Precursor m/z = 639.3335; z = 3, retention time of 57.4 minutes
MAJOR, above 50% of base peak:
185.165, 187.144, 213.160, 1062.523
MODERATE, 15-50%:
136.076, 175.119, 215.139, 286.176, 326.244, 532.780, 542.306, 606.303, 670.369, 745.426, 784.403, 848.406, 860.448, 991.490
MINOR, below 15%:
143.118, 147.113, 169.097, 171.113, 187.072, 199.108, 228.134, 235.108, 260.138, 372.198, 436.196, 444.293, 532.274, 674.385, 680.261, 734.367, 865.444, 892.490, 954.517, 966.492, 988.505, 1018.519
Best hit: IVIVGC[+57.0215]GAQGLNQGLNM[+15.9949]R, 0.90
PTMs: carbamidomethylation on C6 and oxidation on M17 | Theoretical neutral mass: 1914.9768 Da | Matched intensity: 37% | Bond coverage: 8 of 17 | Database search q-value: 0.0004 | Source protein: Acetohydroxy-acid reductoisomerase (PANT1444_LOCUS11805, A0A7S0ERF5) | Residues: 42-59 | Species: Phaeocystis antarctica | Observed mass: 1914.979 Da
Peak assignments: 175.119 y1, 436.196 y3, 606.303 y5, 734.367 y6, 848.406 y7, 1018.519 y9, 213.160 b2, 326.244 b3, 372.198 y3-CH4SO, 542.306 y5-CH4SO, 784.403 y7-CH4SO, 954.517 y9-CH4SO, 185.165 a2

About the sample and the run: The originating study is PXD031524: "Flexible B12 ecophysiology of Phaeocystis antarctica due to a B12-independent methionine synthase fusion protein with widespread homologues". Derived from Phaeocystis antarctica. Proteolysis: trypsin. Mass spectrometer: Q Exactive.